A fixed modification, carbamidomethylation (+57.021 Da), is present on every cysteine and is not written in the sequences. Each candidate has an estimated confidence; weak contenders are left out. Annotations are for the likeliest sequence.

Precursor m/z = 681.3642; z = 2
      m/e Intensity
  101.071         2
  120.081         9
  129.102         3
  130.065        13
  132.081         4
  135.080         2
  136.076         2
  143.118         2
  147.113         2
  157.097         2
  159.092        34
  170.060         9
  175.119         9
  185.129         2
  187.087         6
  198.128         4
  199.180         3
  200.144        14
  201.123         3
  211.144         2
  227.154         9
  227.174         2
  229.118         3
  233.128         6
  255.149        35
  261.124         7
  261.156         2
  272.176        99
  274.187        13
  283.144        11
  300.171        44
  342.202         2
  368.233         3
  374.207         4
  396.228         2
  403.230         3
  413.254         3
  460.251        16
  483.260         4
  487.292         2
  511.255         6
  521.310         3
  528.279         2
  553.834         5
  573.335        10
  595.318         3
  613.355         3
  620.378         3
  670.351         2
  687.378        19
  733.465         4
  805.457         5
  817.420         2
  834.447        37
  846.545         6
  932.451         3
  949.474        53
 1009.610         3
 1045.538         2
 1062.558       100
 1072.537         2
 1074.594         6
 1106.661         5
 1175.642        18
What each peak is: 175.119 is y1 +R, 274.187 is y2 +V, 403.230 is y3 +E, 460.251 is y4 +G, 573.335 is y5 +L, 687.378 is y6 +N, 834.447 is y7 +F, 949.474 is y8 +D, 1062.558 is y9 +L, 1175.642 is y10 +L, 300.171 is b2 +WL, 413.254 is b3 +L, 528.279 is b4 +D, 670.351 is y6-NH3, 817.420 is y7-NH3, 932.451 is y8-NH3, 1045.538 is y9-NH3, 272.176 is a2, 199.180 is int. LL-CO, 201.123 is int. LD-CO, 227.174 is int. LL, 229.118 is int. LD, 342.202 is int. LLD, 120.081 is imm. F, 159.092 is imm. W
Putative peptide: WLLDFNLGEVR 99%
Elemental formula: C64H96N16O17
Monoisotopic mass: 1360.7139 Da
Precursor mass error: -0.1 ppm
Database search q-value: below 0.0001
Protein match: Homoserine kinase (thrB, Q0K848)
Protein's organism: Cupriavidus necator
Observed mass: 1360.714 Da
Order not fixed by the main ion series: none

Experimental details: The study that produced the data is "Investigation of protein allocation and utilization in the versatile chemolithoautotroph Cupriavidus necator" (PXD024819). The sample was taken from Cupriavidus necator H16. Conditions of this sample: strain: H16 (DSM 428); genome: GCA_000009285.2; material: whole cells; setting: chemostat steady state; medium: minimal medium, ammonium limitation (fructose carbon source); dilution rate: 0.20 per hour. The enzyme used for digestion was trypsin. Instrument = Q Exactive HF; fragmentation = HCD.